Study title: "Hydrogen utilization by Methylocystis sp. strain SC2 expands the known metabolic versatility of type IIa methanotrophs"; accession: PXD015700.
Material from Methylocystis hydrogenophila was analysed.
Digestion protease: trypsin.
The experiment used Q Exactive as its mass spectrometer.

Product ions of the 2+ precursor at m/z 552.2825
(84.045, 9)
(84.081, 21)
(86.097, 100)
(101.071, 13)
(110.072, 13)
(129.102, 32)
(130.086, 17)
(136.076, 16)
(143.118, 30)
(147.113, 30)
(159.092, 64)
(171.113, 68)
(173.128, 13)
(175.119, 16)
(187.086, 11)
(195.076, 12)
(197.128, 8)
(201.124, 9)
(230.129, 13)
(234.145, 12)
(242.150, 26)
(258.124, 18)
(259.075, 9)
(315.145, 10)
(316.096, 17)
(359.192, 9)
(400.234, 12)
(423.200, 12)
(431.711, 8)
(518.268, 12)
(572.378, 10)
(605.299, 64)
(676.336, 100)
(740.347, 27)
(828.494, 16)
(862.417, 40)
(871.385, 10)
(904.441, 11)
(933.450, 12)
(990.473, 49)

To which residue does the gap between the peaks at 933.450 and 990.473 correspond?
Taking the difference yields 57.023, in agreement with glycine (G), residue mass 57.021.

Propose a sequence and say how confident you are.
IGAWASQQSR - 99%

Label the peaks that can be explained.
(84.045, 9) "Imm-Q-17"
(84.081, 21) "unknown"
(86.097, 100) "Imm-L/I"
(101.071, 13) "Imm-Q"
(110.072, 13) "unknown"
(129.102, 32) "unknown"
(130.086, 17) "unknown"
(136.076, 16) "unknown"
(143.118, 30) "a2"
(147.113, 30) "unknown"
(159.092, 64) "Imm-W"
(171.113, 68) "b2"
(173.128, 13) "unknown"
(175.119, 16) "y1"
(187.086, 11) "unknown"
(195.076, 12) "unknown"
(197.128, 8) "unknown"
(201.124, 9) "unknown"
(230.129, 13) "AW-28 internal"
(234.145, 12) "unknown"
(242.150, 26) "b3"
(258.124, 18) "AW internal"
(259.075, 9) "unknown"
(315.145, 10) "GAW internal"
(316.096, 17) "unknown"
(359.192, 9) "unknown"
(400.234, 12) "unknown"
(423.200, 12) "y7-17^2"
(431.711, 8) "y7^2"
(518.268, 12) "y4"
(572.378, 10) "unknown"
(605.299, 64) "y5"
(676.336, 100) "y6"
(740.347, 27) "unknown"
(828.494, 16) "unknown"
(862.417, 40) "y7"
(871.385, 10) "unknown"
(904.441, 11) "unknown"
(933.450, 12) "y8"
(990.473, 49) "y9"

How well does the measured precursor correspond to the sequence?
The theoretical m/z is 552.2833, which gives an error of -1.4 ppm.

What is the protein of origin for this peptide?
Pyridoxine/pyridoxamine 5'-phosphate oxidase (pdxH, A0A9W6GR23, Methylocystis echinoides), residues 123 to 132 (other genes whose proteins hold it: 1).

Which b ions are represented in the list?
b2 and b3.